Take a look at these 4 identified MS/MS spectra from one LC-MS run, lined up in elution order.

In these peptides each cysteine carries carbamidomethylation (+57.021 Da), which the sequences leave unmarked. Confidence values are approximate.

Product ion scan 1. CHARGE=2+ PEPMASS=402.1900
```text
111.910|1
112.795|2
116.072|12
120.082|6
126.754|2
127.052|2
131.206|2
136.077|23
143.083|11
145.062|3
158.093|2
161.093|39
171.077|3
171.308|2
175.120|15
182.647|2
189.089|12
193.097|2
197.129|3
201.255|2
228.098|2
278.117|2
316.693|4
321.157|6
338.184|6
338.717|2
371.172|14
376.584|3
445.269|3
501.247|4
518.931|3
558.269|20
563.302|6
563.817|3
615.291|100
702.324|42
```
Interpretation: TSGGYYR
Assignment confidence: 99%
Mods: none; Protein: Methylthioribulose-1-phosphate dehydratase (APIP, Q96GX9); Organism: Homo sapiens
Ions assigned:
* 175.120 = y1
* 338.184 = y2
* 501.247 = y3
* 558.269 = y4
* 615.291 = y5
* 702.324 = y6
* 189.089 = b2
* 158.093 = y1-NH3
* 321.157 = y2-NH3
* 171.077 = b2-H2O
* 228.098 = b3-H2O
* 161.093 = a2
* 127.052 = internal SG-H2O
* 145.062 = internal SG
* 278.117 = internal GGY
* 136.077 = imm(Y)

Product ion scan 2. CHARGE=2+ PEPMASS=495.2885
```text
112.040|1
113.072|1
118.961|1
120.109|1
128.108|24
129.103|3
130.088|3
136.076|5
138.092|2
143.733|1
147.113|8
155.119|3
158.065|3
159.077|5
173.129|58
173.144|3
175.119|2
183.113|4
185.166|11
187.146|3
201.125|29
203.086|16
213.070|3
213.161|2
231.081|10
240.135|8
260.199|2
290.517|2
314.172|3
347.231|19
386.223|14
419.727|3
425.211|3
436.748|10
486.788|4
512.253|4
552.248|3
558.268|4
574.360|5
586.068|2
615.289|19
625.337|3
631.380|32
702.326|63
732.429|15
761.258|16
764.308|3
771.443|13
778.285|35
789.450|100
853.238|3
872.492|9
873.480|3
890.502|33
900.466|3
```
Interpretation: VTGTGGGISLK
Assignment confidence: 99%
Mods: none; Protein: Methylthioribulose-1-phosphate dehydratase (APIP, Q96GX9); Organism: Homo sapiens
Ions assigned:
* 147.113 = y1
* 260.199 = y2
* 347.231 = y3
* 574.360 = y6
* 631.380 = y7
* 732.429 = y8
* 789.450 = y9
* 890.502 = y10
* 201.125 = b2
* 129.103 = y1-H2O
* 130.088 = y1-NH3
* 771.443 = y9-H2O
* 386.223 = y9-H2O++
* 872.492 = y10-H2O
* 873.480 = y10-NH3
* 436.748 = y10-H2O++
* 183.113 = b2-H2O
* 240.135 = b3-H2O
* 512.253 = b7-H2O
* 625.337 = b8-H2O
* 173.129 = a2
* 159.077 = internal TG

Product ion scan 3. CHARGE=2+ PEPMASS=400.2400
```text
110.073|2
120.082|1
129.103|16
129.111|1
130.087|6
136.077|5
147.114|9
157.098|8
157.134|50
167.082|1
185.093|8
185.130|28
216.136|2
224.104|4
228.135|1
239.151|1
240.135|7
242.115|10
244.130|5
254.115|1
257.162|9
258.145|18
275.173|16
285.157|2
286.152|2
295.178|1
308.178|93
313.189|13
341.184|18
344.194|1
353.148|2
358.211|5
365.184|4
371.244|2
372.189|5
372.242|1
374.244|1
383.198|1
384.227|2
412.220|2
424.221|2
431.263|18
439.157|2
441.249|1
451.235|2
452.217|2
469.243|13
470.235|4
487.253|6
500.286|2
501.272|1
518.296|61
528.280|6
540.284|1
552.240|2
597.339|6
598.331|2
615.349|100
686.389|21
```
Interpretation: IAPSGVQK
Assignment confidence: 99%
Mods: none; Protein: Methylthioribulose-1-phosphate dehydratase (APIP, Q96GX9); Organism: Homo sapiens
Ions assigned:
* 147.114 = y1
* 275.173 = y2
* 374.244 = y3
* 431.263 = y4
* 216.136 = y4++
* 518.296 = y5
* 615.349 = y6
* 308.178 = y6++
* 686.389 = y7
* 185.130 = b2
* 129.103 = y1-H2O
* 130.087 = y1-NH3
* 257.162 = y2-H2O
* 258.145 = y2-NH3
* 500.286 = y5-H2O
* 501.272 = y5-NH3
* 597.339 = y6-H2O
* 157.134 = a2
* 157.098 = internal GV
* 167.082 = internal PS-H2O
* 185.093 = internal PS
* 224.104 = internal PSG-H2O
* 228.135 = internal VQ
* 242.115 = internal PSG
* 244.130 = internal SGV
* 285.157 = internal GVQ
* 341.184 = internal PSGV
* 372.189 = internal SGVQ
* 469.243 = internal PSGVQ

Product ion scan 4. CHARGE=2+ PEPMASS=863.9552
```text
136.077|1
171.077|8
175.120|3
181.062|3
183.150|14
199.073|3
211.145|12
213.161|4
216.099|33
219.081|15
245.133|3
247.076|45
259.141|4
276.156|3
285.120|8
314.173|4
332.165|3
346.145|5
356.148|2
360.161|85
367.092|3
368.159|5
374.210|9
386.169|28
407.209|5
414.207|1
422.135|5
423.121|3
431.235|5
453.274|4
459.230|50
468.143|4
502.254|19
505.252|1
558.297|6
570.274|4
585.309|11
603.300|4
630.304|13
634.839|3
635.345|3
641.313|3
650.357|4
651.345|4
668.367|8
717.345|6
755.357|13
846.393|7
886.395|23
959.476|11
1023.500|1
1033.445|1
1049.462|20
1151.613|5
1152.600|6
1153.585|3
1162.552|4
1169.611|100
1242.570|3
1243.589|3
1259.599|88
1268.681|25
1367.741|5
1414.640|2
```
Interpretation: DMLVVPIIENTPEEK
Assignment confidence: 99%
Mods: none; Protein: Methylthioribulose-1-phosphate dehydratase (APIP, Q96GX9); Organism: Homo sapiens
Ions assigned:
* 276.156 = y2
* 502.254 = y4
* 603.300 = y5
* 717.345 = y6
* 846.393 = y7
* 959.476 = y8
* 1169.611 = y10
* 585.309 = y10++
* 1268.681 = y11
* 634.839 = y11++
* 1367.741 = y12
* 247.076 = b2
* 360.161 = b3
* 459.230 = b4
* 558.297 = b5
* 219.081 = a2
* 332.165 = a3
* 431.235 = a4
* 183.150 = internal PI-CO
* 211.145 = internal PI
* 213.161 = internal LV
* 216.099 = internal NT
* 245.133 = internal ML
* 356.148 = internal PEE
* 453.274 = internal PIIE
* 668.367 = internal PIIENT
* 635.345 = y11++ iso1

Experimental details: Source species: Homo sapiens. Fragmentation mode: HCD.